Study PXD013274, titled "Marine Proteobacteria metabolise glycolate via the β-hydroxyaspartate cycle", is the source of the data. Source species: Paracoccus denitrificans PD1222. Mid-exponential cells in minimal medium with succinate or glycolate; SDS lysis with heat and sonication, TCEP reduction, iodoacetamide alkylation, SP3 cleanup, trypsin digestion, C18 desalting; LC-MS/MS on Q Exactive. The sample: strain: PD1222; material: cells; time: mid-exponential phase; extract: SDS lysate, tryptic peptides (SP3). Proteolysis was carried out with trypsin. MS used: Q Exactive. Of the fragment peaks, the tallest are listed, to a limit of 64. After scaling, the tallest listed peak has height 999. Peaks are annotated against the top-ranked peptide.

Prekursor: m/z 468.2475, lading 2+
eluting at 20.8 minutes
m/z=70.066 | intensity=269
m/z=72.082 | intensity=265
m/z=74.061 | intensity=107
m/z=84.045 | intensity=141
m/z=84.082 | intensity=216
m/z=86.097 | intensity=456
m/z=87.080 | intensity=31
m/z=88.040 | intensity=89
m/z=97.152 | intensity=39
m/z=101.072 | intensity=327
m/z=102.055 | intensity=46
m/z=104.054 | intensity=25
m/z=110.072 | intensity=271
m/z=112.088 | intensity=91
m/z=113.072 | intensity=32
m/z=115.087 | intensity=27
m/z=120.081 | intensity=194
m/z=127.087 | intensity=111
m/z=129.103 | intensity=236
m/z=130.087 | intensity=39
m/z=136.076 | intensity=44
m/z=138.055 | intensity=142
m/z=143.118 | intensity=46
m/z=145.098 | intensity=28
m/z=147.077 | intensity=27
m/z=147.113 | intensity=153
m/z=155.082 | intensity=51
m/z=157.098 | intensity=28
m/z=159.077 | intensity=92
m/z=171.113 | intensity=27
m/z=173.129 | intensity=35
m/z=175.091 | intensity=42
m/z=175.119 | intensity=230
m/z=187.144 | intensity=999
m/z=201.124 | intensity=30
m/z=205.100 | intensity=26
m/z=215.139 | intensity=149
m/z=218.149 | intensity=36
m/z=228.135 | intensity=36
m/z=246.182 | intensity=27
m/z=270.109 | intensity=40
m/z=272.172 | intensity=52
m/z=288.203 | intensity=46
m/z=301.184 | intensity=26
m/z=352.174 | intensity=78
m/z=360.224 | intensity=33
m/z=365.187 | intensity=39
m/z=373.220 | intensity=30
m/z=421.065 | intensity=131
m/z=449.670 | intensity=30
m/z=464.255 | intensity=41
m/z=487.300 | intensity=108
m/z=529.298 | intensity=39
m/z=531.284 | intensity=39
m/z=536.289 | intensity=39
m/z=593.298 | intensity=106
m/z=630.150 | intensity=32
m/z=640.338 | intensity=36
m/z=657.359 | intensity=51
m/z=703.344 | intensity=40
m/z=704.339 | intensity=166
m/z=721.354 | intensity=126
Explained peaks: 72.082 V immonium, 74.061 a1, 84.045 E-18 immonium, 84.082 K-17 immonium, 86.097 L/I immonium, 101.072 Q immonium, 102.055 E immonium, 104.054 M immonium, 129.103 y1-18, 130.087 y1-17, 147.113 y1, 187.144 a2, 201.124 y2-17, 215.139 b2, 218.149 y2, 352.174 y6-18^2, 365.187 y3, 464.255 y4, 529.298 y5-64, 593.298 y5, 657.359 y6-64, 703.344 y6-18, 721.354 y6
Assignment: TLQEVM[Oxidation]AK, 0.99
Formula: C39H70N10O14S; Calculated mass: 934.4794 Da; Mass error: +1.2 ppm; Intensity explained: 57%; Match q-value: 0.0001; Protein match: Phasin (Pden_0959, A1B0M6); Protein's organism: Paracoccus denitrificans